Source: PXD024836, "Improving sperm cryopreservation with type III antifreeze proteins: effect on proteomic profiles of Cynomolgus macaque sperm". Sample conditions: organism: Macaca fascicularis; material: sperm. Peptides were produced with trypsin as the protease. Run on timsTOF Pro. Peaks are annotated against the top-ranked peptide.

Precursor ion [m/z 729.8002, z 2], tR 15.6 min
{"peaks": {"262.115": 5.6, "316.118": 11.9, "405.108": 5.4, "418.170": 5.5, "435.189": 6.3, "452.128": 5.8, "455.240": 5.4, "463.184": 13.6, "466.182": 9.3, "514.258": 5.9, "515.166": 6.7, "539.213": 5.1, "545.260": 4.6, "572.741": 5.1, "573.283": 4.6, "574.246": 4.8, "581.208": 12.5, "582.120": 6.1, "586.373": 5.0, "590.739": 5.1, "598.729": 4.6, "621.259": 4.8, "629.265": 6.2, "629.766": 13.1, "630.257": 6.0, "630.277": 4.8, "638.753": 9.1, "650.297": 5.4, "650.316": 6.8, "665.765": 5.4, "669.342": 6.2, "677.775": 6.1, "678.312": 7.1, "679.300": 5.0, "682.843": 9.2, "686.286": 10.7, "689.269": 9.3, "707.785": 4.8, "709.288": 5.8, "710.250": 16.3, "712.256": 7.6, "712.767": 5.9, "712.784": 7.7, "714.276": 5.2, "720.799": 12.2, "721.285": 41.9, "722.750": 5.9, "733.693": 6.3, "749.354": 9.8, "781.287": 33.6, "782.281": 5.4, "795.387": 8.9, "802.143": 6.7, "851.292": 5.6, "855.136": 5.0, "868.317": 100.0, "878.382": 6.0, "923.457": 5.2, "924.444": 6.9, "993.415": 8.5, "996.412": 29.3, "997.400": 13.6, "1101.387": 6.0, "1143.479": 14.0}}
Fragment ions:
262.115  internal-NF
316.118  b3
463.184  b4
466.182  y3
581.208  y4
629.265  y10^2+
650.316  a6
677.775  y11-17^2+
678.312  b6
686.286  y11^2+
710.250  y5
720.799  p-18^2+
721.285  p-17^2+
749.354  b7
781.287  y6
851.292  y7-17
868.317  y7
878.382  b8
993.415  b9
996.412  y8
1143.479  y9
Match: SNNFKSAEDC[Carbamidomethyl]MR (prob. 0.99)
Mods: carbamidomethylation on C10 | Chemical formula: C57H91N19O22S2 | Theoretical neutral mass: 1457.6027 Da | Precursor mass error: -11.6 ppm | Share of listed intensity explained: 57% | Precursor neutral mass: 1457.586 Da